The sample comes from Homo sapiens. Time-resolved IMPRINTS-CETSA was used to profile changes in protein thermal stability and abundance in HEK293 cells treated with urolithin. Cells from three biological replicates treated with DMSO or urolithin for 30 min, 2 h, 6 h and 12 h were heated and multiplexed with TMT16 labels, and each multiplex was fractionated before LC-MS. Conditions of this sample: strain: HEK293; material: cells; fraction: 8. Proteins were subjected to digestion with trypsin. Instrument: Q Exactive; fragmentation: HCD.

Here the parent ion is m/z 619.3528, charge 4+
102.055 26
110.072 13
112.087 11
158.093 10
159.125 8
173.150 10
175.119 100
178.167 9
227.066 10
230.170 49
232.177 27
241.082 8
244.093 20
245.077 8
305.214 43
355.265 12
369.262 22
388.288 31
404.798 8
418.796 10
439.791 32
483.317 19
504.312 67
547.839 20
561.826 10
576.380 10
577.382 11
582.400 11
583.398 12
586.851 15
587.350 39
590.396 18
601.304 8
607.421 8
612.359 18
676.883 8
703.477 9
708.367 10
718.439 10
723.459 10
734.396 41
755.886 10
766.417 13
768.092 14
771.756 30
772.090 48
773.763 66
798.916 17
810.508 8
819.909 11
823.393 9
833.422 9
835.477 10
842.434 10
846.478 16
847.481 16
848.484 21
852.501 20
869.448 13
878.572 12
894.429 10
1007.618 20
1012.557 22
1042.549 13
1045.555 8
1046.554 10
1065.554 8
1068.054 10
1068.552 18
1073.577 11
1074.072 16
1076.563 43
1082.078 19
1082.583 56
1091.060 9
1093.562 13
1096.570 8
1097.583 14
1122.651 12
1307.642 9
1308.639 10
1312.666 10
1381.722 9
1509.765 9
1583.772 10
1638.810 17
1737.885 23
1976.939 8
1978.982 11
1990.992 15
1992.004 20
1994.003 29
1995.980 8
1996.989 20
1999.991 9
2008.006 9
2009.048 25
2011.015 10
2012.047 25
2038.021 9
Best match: (+304.21)-K(+304.21)VEEEEDESALK(+304.21)R - high
Theoretical neutral mass: 2473.3846 Da
Error: -1.0 ppm
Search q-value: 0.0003
Protein: DNA replication licensing factor MCM6 (MCM6, Q14566)
Protein positions: 733-745
Taxon: Homo sapiens
Precursor neutral mass: 2473.382 Da
Order not fixed by the main ion series: A10-L11
Peak labels: 102.055: imm(E) | 112.087: imm(R-NH3) | 158.093: y1-NH3 | 175.119: y1 | 305.214: intact tag | 369.262: b1^2 | 418.796: b2^2 | 439.791: y5^2 | 483.317: b3^2 | 504.312: y6^2 | 547.839: b4^2 | 561.826: y7^2 | 590.396: y2-NH3 | 607.421: y2 | 612.359: b5^2 | 676.883: b6^2 | 703.477: y3-NH3 | 734.396: b7^2 | 798.916: b8^2 | 819.909: y11^2 | 833.422: b9-H2O^2 | 842.434: b9^2 | 869.448: y12^2 | 878.572: y5 | 1007.618: y6 | 1122.651: y7 | 1509.765: y10 | 1638.810: y11 | 1737.885: y12